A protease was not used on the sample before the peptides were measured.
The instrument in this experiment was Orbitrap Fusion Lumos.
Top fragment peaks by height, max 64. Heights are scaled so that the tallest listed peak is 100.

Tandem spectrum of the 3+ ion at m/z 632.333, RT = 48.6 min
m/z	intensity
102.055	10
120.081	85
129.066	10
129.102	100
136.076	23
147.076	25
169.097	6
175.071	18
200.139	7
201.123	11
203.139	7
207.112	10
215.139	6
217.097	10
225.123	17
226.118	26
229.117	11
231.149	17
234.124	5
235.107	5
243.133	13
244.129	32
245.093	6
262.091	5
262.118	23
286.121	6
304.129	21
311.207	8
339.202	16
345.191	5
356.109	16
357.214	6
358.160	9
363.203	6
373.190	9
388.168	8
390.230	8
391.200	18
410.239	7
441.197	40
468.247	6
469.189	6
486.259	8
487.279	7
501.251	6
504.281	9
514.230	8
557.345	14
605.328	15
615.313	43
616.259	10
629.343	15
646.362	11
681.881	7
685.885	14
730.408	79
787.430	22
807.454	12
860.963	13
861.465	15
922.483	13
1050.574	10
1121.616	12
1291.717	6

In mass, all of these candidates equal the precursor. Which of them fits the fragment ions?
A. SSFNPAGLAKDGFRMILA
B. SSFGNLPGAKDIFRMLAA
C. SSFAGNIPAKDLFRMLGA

A
Number of matched b and y ions: 12 for A, 3 for B and 9 for C.

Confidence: 99%
Interpreted peaks: immonium F (120.081), y14++ (730.408), int PAG (226.118), a2 (147.076), y15++ (787.430), b3-H2O (304.129), b2 (175.071), int PAGL (339.202), y16++ 13C (861.465), y8 (922.483), y16++ (860.963), y7 (807.454), y10 (1121.616), y12++ (646.362), y9 (1050.574), y2 (203.139), y13++ (681.881), int PAGLA (410.239), y12 (1291.717)